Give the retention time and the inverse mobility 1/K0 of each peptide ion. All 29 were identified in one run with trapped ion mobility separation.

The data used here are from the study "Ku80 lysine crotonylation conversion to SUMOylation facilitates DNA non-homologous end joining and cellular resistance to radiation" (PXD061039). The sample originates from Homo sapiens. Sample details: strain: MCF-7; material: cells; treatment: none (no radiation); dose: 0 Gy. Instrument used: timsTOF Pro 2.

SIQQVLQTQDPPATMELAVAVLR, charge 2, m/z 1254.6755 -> 1/K0 1.313, RT 81.2 min
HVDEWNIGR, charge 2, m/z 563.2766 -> 1/K0 0.871, RT 13.6 min
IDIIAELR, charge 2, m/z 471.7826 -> 1/K0 0.839, RT 49.4 min
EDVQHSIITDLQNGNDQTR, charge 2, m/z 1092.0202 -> 1/K0 1.210, RT 35.3 min
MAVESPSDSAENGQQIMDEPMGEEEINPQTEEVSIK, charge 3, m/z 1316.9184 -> 1/K0 1.140, RT 57.7 min
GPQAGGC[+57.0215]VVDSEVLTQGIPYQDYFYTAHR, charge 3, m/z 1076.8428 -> 1/K0 1.072, RT 67.6 min
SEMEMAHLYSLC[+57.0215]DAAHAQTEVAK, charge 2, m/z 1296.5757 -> 1/K0 1.358, RT 40.4 min
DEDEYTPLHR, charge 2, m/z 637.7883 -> 1/K0 0.927, RT 12.3 min
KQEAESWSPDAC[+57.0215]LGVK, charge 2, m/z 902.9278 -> 1/K0 1.112, RT 27.4 min
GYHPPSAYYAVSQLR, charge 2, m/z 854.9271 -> 1/K0 1.091, RT 33.1 min
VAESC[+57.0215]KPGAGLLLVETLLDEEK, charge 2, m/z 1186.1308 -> 1/K0 1.307, RT 78.3 min
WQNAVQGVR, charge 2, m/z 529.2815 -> 1/K0 0.838, RT 11.8 min
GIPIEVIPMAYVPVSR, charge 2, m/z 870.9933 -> 1/K0 1.112, RT 78.1 min
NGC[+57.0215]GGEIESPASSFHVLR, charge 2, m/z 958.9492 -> 1/K0 1.147, RT 34.4 min
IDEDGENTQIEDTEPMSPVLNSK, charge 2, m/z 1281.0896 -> 1/K0 1.289, RT 43.8 min
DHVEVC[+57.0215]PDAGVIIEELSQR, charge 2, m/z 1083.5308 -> 1/K0 1.205, RT 66.8 min
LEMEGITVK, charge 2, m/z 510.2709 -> 1/K0 0.851, RT 31.2 min
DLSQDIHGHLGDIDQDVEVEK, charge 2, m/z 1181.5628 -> 1/K0 1.244, RT 45.5 min
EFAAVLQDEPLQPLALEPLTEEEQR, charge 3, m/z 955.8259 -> 1/K0 1.058, RT 80.8 min
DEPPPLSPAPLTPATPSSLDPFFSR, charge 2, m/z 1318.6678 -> 1/K0 1.344, RT 80.7 min
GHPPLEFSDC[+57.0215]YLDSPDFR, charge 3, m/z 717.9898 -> 1/K0 0.894, RT 53.5 min
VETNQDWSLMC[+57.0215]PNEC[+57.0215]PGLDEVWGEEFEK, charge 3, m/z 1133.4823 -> 1/K0 1.055, RT 78.6 min
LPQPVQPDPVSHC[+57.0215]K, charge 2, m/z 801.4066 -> 1/K0 1.043, RT 14.3 min
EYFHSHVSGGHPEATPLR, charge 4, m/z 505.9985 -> 1/K0 0.893, RT 10.9 min
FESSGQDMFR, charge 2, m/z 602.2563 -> 1/K0 0.906, RT 21.1 min
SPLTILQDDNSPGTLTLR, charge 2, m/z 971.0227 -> 1/K0 1.168, RT 61.9 min
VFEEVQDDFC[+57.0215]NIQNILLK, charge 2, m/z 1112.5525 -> 1/K0 1.254, RT 81.6 min
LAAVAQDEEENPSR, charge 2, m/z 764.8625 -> 1/K0 1.004, RT 10.6 min
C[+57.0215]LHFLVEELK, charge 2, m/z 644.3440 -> 1/K0 0.996, RT 42.5 min